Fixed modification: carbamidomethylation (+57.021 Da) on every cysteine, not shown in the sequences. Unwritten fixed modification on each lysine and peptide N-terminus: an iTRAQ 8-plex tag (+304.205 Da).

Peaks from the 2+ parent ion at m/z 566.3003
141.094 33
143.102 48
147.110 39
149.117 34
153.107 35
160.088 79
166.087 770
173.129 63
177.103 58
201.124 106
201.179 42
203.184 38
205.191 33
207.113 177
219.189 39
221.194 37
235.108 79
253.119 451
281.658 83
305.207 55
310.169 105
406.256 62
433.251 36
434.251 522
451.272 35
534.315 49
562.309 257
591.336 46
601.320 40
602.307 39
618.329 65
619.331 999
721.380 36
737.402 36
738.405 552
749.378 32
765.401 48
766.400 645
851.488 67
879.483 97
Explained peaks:
mz,ion
166.087,y1
173.129,int(LS-28)
201.124,int(LS)
235.108,y2-18
253.119,y2
406.256,a1
434.251,b1
534.315,a2
562.309,b2
591.336,a3
601.320,b3-18
602.307,b3-17
619.331,b3
738.405,a4
749.378,b4-17
766.400,b4
851.488,a5
879.483,b5
Call: EQGFLSF [confident]
Mods: only the fixed ones
Precursor mass error: -4.8 ppm
Explained intensity: 80%
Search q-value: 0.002
Species: Sus scrofa
Neutral mass: 1130.586 Da
Cleavage: one end was not made by the enzyme

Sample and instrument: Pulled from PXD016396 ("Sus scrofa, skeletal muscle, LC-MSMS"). Species sampled: Sus scrofa domesticus. Recorded for this sample: run type: fraction series; strain: Duroc x Landrace x Large White crossbred; material: longissimus dorsi skeletal muscle; multiplexed diets: control (1.31% lysine), lysine deficiency (0.83% lysine), lysine rescue, pooled reference; fraction: 14. The proteins had been digested by trypsin. The mass spectrometer used was Orbitrap Fusion, with HCD as the fragmentation method.